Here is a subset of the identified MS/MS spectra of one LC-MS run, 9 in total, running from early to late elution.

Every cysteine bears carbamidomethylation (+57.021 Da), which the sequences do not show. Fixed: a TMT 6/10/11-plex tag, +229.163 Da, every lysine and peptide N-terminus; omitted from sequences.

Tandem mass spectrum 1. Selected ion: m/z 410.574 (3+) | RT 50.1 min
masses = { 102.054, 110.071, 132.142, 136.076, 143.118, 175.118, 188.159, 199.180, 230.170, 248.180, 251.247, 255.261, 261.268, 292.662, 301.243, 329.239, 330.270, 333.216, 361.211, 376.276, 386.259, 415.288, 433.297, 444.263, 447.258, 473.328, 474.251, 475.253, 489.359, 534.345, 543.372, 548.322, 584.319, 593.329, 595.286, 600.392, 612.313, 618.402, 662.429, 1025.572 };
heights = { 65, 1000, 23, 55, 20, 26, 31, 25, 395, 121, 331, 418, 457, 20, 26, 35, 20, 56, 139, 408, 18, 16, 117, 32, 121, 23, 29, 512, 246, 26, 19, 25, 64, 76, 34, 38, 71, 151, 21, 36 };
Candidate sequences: {"MGHGELK": "high, 85%", "MGGHELK": "very low, 10%"}
Two adjacent residues could be the other way round.
Bond coverage: 4 of 6
Neutral mass: 1228.700 Da
Stretches of unproven order: G2-G4
Assignments for the first candidate: 376.28 (y1), 489.36 (y2), 618.40 (y3), 361.21 (b1), 612.31 (b4), 600.39 (y3-18), 333.22 (a1), 584.32 (a4), 102.05 (Imm-E), 110.07 (Imm-H), 230.17 (intact tag)

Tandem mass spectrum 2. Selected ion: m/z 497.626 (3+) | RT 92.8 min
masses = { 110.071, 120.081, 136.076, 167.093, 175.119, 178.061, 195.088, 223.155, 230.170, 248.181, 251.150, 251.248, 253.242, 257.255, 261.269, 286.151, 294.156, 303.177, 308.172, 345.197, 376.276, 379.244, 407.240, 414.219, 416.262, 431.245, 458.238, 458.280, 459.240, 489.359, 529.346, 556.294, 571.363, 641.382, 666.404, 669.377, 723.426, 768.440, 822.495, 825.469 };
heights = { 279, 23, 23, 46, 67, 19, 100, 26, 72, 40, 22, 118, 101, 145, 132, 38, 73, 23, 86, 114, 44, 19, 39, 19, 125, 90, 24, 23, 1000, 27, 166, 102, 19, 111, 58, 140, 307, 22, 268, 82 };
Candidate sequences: {"DNPIVGHIIQR": "very high, 99%"}
Bond coverage: 10 of 10
Protein's organism: Mytilus galloprovincialis
Neutral mass: 1489.856 Da
Stretches of unproven order: none
Assignments: 175.12 (y1), 303.18 (y2), 416.26 (y3), 529.35 (y4), 666.40 (y5), 723.43 (y6), 822.50 (y7), 345.20 (b1), 459.24 (b2), 556.29 (b3), 669.38 (b4), 768.44 (b5), 825.47 (b6), 286.15 (y2-17), 431.25 (a2), 641.38 (a4), 167.09 (int. GH-28), 195.09 (int. GH), 223.16 (int. HI-28), 251.15 (int. HI), 294.16 (int. VGH), 308.17 (int. GHI), 407.24 (int. IVGH), 110.07 (Imm-H), 230.17 (intact tag)

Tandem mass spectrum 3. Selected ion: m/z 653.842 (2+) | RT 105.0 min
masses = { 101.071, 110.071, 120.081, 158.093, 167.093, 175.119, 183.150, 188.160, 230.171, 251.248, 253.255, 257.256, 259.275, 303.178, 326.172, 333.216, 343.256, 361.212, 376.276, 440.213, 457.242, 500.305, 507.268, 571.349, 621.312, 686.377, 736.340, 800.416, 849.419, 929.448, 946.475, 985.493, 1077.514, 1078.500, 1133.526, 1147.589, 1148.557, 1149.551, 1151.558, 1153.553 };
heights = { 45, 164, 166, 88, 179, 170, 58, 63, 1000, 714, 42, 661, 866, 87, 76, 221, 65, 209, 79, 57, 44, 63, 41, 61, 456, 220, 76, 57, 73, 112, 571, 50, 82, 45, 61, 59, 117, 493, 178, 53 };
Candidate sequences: {"MPLDNQGFR": "very high, 99%"}
Bond coverage: 7 of 8
Protein's organism: Mytilus galloprovincialis
Neutral mass: 1305.669 Da
Stretches of unproven order: Q6-G7
Assignments: 175.12 (y1), 507.27 (y4), 621.31 (y5), 736.34 (y6), 849.42 (y7), 946.48 (y8), 361.21 (b1), 571.35 (b3), 686.38 (b4), 800.42 (b5), 985.49 (b7), 158.09 (y1-17), 929.45 (y8-17), 333.22 (a1), 326.17 (int. PLD), 440.21 (int. PLDN), 101.07 (Imm-Q), 120.08 (Imm-F), 230.17 (intact tag)

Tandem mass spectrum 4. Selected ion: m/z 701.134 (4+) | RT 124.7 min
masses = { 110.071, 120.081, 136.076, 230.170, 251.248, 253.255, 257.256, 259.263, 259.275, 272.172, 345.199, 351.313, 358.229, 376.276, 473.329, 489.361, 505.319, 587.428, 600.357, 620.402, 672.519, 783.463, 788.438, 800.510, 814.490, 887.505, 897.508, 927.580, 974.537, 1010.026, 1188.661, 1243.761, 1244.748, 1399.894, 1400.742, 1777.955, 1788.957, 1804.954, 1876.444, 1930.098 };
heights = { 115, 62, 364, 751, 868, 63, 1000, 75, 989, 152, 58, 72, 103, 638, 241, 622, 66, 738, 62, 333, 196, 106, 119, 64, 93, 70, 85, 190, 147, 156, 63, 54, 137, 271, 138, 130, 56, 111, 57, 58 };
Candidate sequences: {"DSEYKGPRDEGIVNYMIK": "high, 90%"}
Bond coverage: 6 of 17
Protein's organism: Mytilus galloprovincialis
Neutral mass: 2800.507 Da
Stretches of unproven order: S2-V13
Assignments: 376.28 (y1), 489.36 (y2), 620.40 (y3), 783.46 (y4), 897.51 (y5), 345.20 (b1), 1010.03 (b14^2), 136.08 (Imm-Y), 230.17 (intact tag)

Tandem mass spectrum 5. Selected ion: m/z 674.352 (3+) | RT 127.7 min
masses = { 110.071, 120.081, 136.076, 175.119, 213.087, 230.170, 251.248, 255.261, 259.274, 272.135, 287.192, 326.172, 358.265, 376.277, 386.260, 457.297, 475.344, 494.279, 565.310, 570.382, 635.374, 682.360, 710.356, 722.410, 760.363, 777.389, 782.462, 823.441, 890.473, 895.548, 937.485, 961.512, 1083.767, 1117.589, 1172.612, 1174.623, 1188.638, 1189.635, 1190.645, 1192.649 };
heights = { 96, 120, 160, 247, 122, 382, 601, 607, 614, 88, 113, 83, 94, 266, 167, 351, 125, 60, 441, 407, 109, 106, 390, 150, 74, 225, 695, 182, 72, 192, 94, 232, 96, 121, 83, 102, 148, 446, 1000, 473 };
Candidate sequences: {"TYSELNTNFSCVK": "very high, 99%"}
Bond coverage: 8 of 12
Protein's organism: Mytilus galloprovincialis
Neutral mass: 2020.034 Da
Stretches of unproven order: T1-Y2, S3-E4, T7-F9
Assignments: 376.28 (y1), 475.34 (y2), 635.37 (y3), 722.41 (y4), 494.28 (b2), 710.36 (b4), 823.44 (b5), 937.49 (b6), 358.27 (y1-18), 682.36 (a4), 120.08 (Imm-F), 136.08 (Imm-Y), 230.17 (intact tag)

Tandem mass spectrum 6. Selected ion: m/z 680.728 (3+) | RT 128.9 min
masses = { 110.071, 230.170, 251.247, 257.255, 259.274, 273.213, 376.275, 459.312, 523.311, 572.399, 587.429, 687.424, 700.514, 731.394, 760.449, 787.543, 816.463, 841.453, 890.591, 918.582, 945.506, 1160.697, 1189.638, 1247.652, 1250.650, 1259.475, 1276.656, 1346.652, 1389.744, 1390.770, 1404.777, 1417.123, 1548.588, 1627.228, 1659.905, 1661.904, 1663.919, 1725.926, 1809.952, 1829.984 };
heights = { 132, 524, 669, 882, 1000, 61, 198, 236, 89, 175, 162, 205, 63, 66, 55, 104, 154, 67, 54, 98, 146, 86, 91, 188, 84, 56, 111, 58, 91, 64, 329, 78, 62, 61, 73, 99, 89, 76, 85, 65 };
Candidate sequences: {"KISMLEEDIM(+15.99)K": "very high, 99%"}
Bond coverage: 7 of 10
Neutral mass: 2039.162 Da
Stretches of unproven order: L5-D8
Assignments: 376.28 (y1), 523.31 (y2), 587.43 (b1), 700.51 (b2), 787.54 (b3), 918.58 (b4), 1404.78 (b8), 459.31 (y2-64), 572.40 (y3-64), 687.42 (y4-64), 816.46 (y5-64), 945.51 (y6-64), 1189.64 (y8-64), 1276.66 (y9-64), 1389.74 (y10-64), 890.59 (a4), 230.17 (intact tag)

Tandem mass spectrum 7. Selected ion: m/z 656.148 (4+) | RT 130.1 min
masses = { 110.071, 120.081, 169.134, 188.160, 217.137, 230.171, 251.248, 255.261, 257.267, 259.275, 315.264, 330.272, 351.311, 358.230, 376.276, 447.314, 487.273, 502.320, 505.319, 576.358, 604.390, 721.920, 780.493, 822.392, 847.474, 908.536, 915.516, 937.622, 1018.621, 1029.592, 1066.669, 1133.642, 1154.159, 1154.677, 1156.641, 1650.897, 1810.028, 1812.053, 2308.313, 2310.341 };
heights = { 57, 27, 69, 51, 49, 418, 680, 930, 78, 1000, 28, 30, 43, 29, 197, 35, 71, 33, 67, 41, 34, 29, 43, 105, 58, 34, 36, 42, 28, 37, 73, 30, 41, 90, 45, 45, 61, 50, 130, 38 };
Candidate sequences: {"QEVEKIQEIEGFKK": "high, 90%"}
Bond coverage: 7 of 13
Neutral mass: 2620.563 Da
Stretches of unproven order: E4-E8, G11-K13
Assignments: 376.28 (y1), 937.62 (y4), 1066.67 (y5), 1018.62 (y11^2), 358.23 (b1), 487.27 (b2), 721.92 (b8^2), 120.08 (Imm-F), 230.17 (intact tag)

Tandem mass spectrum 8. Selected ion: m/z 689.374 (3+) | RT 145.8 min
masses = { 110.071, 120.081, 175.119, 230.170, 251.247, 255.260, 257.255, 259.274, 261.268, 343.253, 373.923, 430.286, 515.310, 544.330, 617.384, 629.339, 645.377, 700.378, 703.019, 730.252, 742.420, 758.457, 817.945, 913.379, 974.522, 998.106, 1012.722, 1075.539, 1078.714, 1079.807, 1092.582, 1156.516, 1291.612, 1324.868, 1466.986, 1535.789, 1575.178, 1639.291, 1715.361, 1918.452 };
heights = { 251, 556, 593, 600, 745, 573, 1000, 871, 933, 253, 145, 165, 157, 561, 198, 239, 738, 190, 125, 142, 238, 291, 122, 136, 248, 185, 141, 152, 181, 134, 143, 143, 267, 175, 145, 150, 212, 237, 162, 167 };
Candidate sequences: {"LSNTITDGFELDVTRR": "very high, 99%"}
Bond coverage: 8 of 15
Protein's organism: Mytilus galloprovincialis
Neutral mass: 2065.100 Da
Stretches of unproven order: T6-D7, G8-D12, V13-R15
Assignments: 175.12 (y1), 1092.58 (y9), 343.25 (b1), 430.29 (b2), 544.33 (b3), 645.38 (b4), 758.46 (b5), 1535.79 (b12), 629.34 (y5-17), 742.42 (y6-17), 617.38 (a4), 120.08 (Imm-F), 230.17 (intact tag)

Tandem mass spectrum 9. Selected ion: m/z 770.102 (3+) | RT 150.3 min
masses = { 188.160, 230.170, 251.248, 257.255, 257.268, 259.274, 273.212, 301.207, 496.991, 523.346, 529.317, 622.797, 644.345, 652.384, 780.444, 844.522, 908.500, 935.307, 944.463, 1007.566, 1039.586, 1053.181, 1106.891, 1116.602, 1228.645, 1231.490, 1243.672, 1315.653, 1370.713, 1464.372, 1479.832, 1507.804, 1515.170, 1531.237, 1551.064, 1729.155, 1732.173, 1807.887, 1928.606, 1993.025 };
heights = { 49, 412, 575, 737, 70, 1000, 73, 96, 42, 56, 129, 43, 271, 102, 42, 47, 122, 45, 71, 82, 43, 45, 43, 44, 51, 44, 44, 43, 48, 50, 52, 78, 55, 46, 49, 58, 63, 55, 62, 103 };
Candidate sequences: {"ALDDWNKVQQEFK": "very high, 99%"}
Bond coverage: 9 of 12
Protein's organism: Mytilus galloprovincialis
Neutral mass: 2307.284 Da
Stretches of unproven order: L2-D3, W5-N6, F12-K13
Assignments: 523.35 (y2), 652.38 (y3), 780.44 (y4), 908.50 (y5), 1007.57 (y6), 301.21 (b1), 529.32 (b3), 644.35 (b4), 944.46 (b6), 273.21 (a1), 230.17 (intact tag)

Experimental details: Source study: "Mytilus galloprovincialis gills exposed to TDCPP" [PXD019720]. The sample was prepared from Mytilus galloprovincialis. The sample: run type: fraction series; material: gills; mixed conditions: control, solvent control (acetone) and TDCPP 10 µg/L at 7 and 28 days; extract: high pH reversed-phase peptide fraction; fraction: fraction 5. Protease for the digest: trypsin. MS used: LTQ Orbitrap Elite.